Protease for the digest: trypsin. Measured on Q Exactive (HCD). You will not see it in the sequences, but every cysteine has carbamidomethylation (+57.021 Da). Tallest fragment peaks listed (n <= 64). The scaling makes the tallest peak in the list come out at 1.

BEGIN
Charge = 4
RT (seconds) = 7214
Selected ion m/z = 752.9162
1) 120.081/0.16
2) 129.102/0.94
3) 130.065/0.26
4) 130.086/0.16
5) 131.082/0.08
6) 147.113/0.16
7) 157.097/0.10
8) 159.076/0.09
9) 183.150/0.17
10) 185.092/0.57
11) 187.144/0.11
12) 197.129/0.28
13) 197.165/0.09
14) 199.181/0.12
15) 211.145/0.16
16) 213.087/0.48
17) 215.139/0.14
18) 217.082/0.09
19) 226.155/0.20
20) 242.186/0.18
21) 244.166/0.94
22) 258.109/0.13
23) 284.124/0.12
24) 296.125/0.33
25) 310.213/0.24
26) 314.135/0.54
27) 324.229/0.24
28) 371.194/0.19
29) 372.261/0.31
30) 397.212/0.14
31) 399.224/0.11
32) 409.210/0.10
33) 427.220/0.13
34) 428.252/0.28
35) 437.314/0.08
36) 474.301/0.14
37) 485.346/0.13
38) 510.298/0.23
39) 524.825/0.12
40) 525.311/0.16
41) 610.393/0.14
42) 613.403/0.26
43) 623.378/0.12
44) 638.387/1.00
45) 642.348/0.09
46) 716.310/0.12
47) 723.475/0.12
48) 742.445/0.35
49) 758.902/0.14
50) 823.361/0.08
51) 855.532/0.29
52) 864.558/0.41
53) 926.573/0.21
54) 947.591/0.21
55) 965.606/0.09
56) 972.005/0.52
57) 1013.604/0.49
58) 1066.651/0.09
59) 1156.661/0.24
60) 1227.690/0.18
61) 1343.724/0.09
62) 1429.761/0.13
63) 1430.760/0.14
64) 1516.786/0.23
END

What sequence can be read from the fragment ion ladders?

A precursor at m/z 752.9162 with charge 4+ means a neutral mass of 3007.636 Da.

y series, C-terminal residue first, counted from water plus a proton (19.018):
y1 147.113: +128.095 = K
y2 244.166: +97.053 = P
y3 372.261: +128.095 = K
y4 485.346: +113.085 = L/I
y5 613.403: +128.057 = Q
y6 742.445: +129.042 = E
y7 855.532: +113.087 = L/I
y8 926.573: +71.041 = A
y9 1013.604: +87.031 = S
y10 1156.661: +143.057 = E(+14.02)
y11 1227.690: +71.029 = A
y13 1429.761: +202.071 = maybe A + M, or D + S; order not shown
y14 1516.786: +87.025 = S
From the final y ion to the full peptide (MH+): 1491.86 = residues not identified by this step

From a start of one proton (1.007), the b ions read from the N-terminal end:
b2 242.186: +241.179 = maybe K + L/I; order not shown
b? 428.252: +186.066 = maybe W, or A + D, or E + G; order not shown
b? 525.311: +97.059 = P
b? 638.387: +113.076 = L/I
b? 864.558: +226.171 = a mass that would fit L/I + L/I
b? 965.606: +101.048 = T
b? 1066.651: +101.045 = T

Given the precursor mass, the b ion at 1066.651 and the y ion at 1516.786 break bonds that are 426.21 apart: residues not identified by this step

Together the steps give [gap 241.179][gap 186.066]PL[gap 226.171]TT[gap 426.21]S[gap 202.071]AE[Methyl]SALEQLKPK, with each open stretch written as its mass. Read L as L or I.

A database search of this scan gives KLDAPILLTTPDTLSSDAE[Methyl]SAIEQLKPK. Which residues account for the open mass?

- KL: calculated 241.179, observed 241.179
- DA: calculated 186.064, observed 186.066
- LL: calculated 226.168, observed 226.171
- PDTL: calculated 426.211, observed 426.21
- SD: calculated 202.059, observed 202.071
Calculated mass 3007.633 Da; observed 3007.636 Da.

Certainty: 0.90
Assigned peaks: [(638.387, "b6"), (244.166, "y2"), (129.102, "y1-H2O"), (185.092, "int(PD-CO)"), (314.135, "int(TPD)"), (972.005, "y18^2+"), (1013.604, "y9"), (213.087, "int(PD)"), (864.558, "b8"), (742.445, "y6"), (296.125, "int(TPD-H2O)"), (372.261, "y3"), (855.532, "y7"), (197.129, "int(LT-H2O)"), (428.252, "b4"), (613.403, "y5"), (1156.661, "y10"), (324.229, "int(PIL)"), (1516.786, "y14"), (926.573, "y8"), (947.591, "b9-H2O"), (226.155, "y2-H2O"), (371.194, "int(IEQ)"), (1227.690, "y11"), (242.186, "b2"), (183.150, "int(PI-CO)"), (525.311, "b5"), (147.113, "y1"), (211.145, "int(PI)"), (130.086, "y1-NH3"), (474.301, "b9-H2O^2+"), (1430.760, "y13 13C"), (215.139, "int(LT)"), (397.212, "int(LDAP)"), (758.902, "y14^2+"), (610.393, "a6"), (1429.761, "y13"), (258.109, "int(EQ)"), (427.220, "int(PDTL)"), (485.346, "y4"), (524.825, "b10-H2O^2+"), (284.124, "int(DAP)"), (187.144, "int(LT-CO)"), (159.076, "int(SA)"), (217.082, "int(DT)"), (965.606, "b9"), (1066.651, "b10"), (437.314, "int(PILL)"), (131.082, "int(SA-CO)")]